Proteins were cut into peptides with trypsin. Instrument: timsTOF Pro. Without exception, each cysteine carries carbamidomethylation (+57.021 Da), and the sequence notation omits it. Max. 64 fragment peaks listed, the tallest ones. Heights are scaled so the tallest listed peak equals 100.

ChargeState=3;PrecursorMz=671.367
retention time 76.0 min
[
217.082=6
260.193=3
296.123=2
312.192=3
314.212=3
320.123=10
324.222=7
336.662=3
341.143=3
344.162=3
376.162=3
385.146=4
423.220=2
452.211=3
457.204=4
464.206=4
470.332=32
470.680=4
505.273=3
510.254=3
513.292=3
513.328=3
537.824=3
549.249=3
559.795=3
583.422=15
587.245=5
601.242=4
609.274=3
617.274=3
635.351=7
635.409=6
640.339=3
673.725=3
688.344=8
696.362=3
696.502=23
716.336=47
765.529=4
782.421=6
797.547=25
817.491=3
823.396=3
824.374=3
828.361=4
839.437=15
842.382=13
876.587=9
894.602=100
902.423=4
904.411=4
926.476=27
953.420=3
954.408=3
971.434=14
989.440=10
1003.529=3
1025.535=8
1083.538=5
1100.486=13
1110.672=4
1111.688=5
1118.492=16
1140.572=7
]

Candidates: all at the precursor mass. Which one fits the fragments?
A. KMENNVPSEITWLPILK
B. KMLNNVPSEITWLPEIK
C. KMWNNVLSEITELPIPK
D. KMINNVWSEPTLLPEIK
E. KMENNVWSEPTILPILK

E. Series b and y, matched ions: 5 for A, 1 for B, 0 for C, 1 for D and 12 for E.

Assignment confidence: 99%
Assigned peaks:
y2: 260.193
y4: 470.332
y5: 583.422
y6: 696.502
y7: 797.547
y8: 894.602
y10: 1110.672
b5: 617.274
b6: 716.336
b7: 902.423
b8: 989.440
b9: 1118.492
y8-H2O: 876.587
b8-H2O: 971.434
b9-H2O: 1100.486
a6: 688.344
internal SE: 217.082
internal PTI: 312.192
internal ENNV: 457.204
internal PTILPI: 635.409